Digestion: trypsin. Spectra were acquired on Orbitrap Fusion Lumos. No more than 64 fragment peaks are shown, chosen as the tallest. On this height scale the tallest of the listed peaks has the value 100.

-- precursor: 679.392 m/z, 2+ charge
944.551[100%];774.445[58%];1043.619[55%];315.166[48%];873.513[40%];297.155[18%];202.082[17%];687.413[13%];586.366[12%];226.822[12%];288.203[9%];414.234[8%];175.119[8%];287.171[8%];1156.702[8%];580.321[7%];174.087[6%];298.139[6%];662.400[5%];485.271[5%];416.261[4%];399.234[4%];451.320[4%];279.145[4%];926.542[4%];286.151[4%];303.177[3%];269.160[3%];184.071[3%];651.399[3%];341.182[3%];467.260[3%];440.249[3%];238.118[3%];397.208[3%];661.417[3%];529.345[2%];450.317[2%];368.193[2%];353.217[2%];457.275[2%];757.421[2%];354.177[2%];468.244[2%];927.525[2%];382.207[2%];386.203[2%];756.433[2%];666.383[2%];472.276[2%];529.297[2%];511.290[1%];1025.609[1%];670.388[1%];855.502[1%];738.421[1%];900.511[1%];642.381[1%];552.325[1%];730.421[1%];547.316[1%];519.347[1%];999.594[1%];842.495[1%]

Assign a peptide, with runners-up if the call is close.
NSLVAVSTGLLQR (0.99)

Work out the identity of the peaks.
175.12 is y1+ | 303.18 is y2+ | 416.26 is y3+ | 529.35 is y4+ | 586.37 is y5+ | 687.41 is y6+ | 774.45 is y7+ | 873.51 is y8+ | 944.55 is y9+ | 1043.62 is y10+ | 1156.70 is y11+ | 202.08 is b2+ | 315.17 is b3+ | 414.23 is b4+ | 485.27 is b5+ | 286.15 is y2-NH3+ | 399.23 is y3-NH3+ | 756.43 is y7-H2O+ | 757.42 is y7-NH3+ | 855.50 is y8-H2O+ | 926.54 is y9-H2O+ | 927.53 is y9-NH3+ | 1025.61 is y10-H2O+ | 184.07 is b2-H2O+ | 297.16 is b3-H2O+ | 298.14 is b3-NH3+ | 397.21 is b4-NH3+ | 467.26 is b5-H2O+ | 468.24 is b5-NH3+ | 174.09 is a2+ | 287.17 is a3+ | 457.28 is a5+ | 670.39 is precursor-H2O++

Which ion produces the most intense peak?
m/z: 944.551 | Ion: y9+ | Description: the last 9 residues (AVSTGLLQR), charge 1+